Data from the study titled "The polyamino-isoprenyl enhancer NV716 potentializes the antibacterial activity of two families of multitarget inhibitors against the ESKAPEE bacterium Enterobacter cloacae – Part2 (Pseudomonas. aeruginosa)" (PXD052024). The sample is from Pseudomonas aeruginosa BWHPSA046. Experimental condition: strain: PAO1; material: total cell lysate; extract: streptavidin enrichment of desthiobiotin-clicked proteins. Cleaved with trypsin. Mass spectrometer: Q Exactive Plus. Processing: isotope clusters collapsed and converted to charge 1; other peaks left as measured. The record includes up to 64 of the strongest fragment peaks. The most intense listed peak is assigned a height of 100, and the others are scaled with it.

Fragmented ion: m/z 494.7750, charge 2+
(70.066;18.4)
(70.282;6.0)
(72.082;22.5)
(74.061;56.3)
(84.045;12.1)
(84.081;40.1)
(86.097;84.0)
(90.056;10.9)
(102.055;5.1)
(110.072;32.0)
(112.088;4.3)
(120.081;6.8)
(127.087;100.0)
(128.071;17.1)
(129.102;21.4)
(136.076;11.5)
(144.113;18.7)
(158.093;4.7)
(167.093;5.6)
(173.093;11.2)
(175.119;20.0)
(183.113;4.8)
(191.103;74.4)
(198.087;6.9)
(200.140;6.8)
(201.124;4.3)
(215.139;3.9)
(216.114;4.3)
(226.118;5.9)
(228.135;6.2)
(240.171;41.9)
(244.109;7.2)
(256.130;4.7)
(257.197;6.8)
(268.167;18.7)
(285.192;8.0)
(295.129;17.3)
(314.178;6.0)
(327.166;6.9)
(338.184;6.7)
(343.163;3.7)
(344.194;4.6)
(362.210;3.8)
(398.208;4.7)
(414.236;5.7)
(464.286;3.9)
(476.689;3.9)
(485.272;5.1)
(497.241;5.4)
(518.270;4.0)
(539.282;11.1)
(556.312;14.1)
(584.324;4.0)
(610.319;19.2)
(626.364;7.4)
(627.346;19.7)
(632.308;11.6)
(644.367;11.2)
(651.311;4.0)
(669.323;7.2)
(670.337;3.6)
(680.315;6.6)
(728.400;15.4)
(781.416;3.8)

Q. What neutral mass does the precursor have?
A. 987.535 Da, calculated as (m/z − 1.00728) × 2.

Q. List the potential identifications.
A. TLFAPPTNK 0.95

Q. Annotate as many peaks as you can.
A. 556.31 -> y5, 314.18 -> y6 2+, 215.14 -> b2, 362.21 -> b3, 627.35 -> b6, 728.40 -> b7, 129.10 -> y1-H2O, 539.28 -> y5-NH3, 610.32 -> y6-NH3, 344.19 -> b3-H2O, 74.06 -> a1, 70.07 -> P immonium, 84.08 -> K-NH3 immonium, 86.10 -> L/I immonium, 120.08 -> F immonium

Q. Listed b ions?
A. b2, b3, b6 and b7.

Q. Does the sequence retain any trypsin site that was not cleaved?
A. No missed cleavages.

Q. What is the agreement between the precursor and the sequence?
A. The error is -3.5 ppm relative to the theoretical m/z of 494.7767.

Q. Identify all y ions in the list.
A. y5 and y6.